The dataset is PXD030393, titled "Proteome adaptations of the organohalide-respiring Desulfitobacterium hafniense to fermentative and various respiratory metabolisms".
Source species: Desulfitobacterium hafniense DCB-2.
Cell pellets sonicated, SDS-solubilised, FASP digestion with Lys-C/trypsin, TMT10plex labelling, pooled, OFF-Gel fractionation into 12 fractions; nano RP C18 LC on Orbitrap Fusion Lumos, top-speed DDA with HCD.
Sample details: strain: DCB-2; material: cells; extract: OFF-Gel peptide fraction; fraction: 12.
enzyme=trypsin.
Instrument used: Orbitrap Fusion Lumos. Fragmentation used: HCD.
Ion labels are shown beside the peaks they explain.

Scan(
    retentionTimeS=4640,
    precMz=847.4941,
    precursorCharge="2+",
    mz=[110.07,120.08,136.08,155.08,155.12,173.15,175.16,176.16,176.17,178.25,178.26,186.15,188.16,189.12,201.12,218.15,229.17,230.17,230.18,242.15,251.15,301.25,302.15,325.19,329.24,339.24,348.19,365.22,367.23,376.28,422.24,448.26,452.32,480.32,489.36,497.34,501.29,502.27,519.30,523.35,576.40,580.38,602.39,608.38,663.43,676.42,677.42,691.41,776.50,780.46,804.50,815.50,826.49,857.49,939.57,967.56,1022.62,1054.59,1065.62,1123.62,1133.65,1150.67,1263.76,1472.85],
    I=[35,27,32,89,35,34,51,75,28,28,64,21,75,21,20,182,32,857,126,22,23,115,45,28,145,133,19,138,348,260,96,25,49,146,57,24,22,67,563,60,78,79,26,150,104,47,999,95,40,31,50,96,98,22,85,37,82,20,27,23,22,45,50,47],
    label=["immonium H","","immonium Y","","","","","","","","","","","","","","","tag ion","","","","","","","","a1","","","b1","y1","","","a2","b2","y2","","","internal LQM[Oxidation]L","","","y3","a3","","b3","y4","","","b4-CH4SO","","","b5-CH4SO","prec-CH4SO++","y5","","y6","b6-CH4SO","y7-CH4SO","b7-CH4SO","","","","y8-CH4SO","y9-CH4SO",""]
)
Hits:
* [TMT6plex]-HLQM[Oxidation]LYSSIK[TMT6plex], probability 99%
Formula: C71[13C]8H130N16[15N]2O20S; Calculated mass: 1692.9639 Da; Mass error: +5.8 ppm; Intensity explained: 46%; Bond coverage: 9 of 9; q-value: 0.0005; Residues whose order the peaks leave open: none